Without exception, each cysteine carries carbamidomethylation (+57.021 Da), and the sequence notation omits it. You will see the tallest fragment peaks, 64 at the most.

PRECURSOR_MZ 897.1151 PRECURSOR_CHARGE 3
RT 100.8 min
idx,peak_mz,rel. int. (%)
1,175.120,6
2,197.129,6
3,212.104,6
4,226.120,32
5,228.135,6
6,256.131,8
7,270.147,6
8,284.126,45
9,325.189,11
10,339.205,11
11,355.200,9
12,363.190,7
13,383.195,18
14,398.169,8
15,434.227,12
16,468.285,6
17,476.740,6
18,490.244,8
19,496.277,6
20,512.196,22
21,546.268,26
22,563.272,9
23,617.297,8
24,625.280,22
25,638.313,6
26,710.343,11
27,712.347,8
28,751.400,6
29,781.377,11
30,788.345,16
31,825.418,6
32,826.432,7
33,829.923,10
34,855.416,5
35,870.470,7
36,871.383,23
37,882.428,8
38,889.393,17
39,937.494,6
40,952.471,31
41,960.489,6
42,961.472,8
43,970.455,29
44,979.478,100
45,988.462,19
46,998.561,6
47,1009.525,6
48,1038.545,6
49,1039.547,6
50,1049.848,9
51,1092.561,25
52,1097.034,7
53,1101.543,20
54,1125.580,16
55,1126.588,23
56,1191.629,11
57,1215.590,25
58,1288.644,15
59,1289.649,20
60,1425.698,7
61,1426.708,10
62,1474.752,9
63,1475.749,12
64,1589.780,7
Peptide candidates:
1) NMHEIYTVLNPGEVLPTAFEASEK [99%]
Elemental formula: C120H185N29O39S
Error: +4.8 ppm
Bond coverage: 16 of 23
Organism: Homo sapiens
Measured neutral mass: 2688.323 Da
Order not fixed by the main ion series: N1-E4, P11-E13, S22-K24
Explained peaks: 363.190: y3 +SEK, 434.227: y4 +A, 563.272: y5 +E, 710.343: y6 +F, 781.377: y7 +A, 882.428: y8 +T, 979.478: y9 +P, 490.244: y9^2, 1092.561: y10 +L, 1191.629: y11 +V, 1474.752: y14 +PGE, 512.196: b4, 625.280: b5 +I, 788.345: b6 +Y, 889.393: b7 +T, 988.462: b8 +V, 1101.543: b9 +L, 1215.590: b10 +N, 961.472: y9-H2O, 871.383: b7-H2O, 970.455: b8-H2O, 212.104: internal NP, 228.135: internal LN, 270.147: internal PTA, 284.126: internal PGE, 325.189: internal LNP, 383.195: internal PGEV, 398.169: internal NPGE, 496.277: internal PGEVL, 617.297: internal PTAFEA, 1475.749: y14 M+1

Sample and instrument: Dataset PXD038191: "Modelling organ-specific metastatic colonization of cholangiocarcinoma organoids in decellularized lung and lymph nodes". Taxon: Homo sapiens. Conditions of this sample: material: decellularized lung tissue. enzyme=trypsin. Fragment spectra were generated by HCD and measured on Orbitrap Fusion Lumos.